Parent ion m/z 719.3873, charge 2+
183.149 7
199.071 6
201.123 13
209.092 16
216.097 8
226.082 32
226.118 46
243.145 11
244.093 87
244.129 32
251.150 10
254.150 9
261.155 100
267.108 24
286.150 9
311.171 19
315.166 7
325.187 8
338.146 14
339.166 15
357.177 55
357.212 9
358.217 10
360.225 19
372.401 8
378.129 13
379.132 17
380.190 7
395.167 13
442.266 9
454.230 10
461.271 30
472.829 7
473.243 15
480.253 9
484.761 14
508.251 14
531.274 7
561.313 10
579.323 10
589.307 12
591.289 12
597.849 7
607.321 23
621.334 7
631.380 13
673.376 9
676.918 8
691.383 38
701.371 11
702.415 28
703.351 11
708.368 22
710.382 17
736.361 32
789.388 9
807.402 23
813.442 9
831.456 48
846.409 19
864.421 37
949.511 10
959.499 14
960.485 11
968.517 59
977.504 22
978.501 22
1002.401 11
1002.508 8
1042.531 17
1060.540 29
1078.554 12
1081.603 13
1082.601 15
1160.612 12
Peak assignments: y2 at 261.155, y3 at 360.225, y4 at 461.271, y6 at 631.380, y7 at 702.415, y8 at 831.456, y9 at 968.517, y9(2+) at 484.761, y10 at 1081.603, y11(2+) at 597.849, b2 at 244.093, b3 at 357.177, b5 at 607.321, b6 at 736.361, b7 at 807.402, b8 at 864.421, b9 at 977.504, b10 at 1078.554, y2-18 at 243.145, y2-17 at 244.129, y8-18 at 813.442, b2-18 at 226.082, b3-18 at 339.166, b7-18 at 789.388, b8-18 at 846.409, b9-18 at 959.499, b9-17 at 960.485, b9-18(2+) at 480.253, b10-18 at 1060.540, a2 at 216.097, a5 at 579.323, a6 at 708.368, a9 at 949.511, prec-18(2+) at 710.382, TV internal at 201.123, LH internal at 251.150, HE internal at 267.108, TVN internal at 315.166, HEA internal at 338.146, LHE internal at 380.190, HEAG internal at 395.167, b9 isotope at 978.501, y10 isotope at 1082.601
Best match: ENLLHEAGITVNK
How sure: 99%
Next best: none
Modifications: none | Chemical formula: C62H104N18O21 | Error: -1.6 ppm | Intensity explained: 71% | Bonds covered: 10 of 12 | Protein: Serine hydroxymethyltransferase (glyA, Q8KC36) | Neutral mass: 1436.760 Da | Residues whose order the peaks leave open: E1-N2, N12-K13

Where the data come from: Biological source: Chlorobaculum tepidum TLS. Experimental condition: material: whole cell lysate; time: 40 hours post incubation. Protein cleavage by trypsin. Spectra were acquired by HCD fragmentation.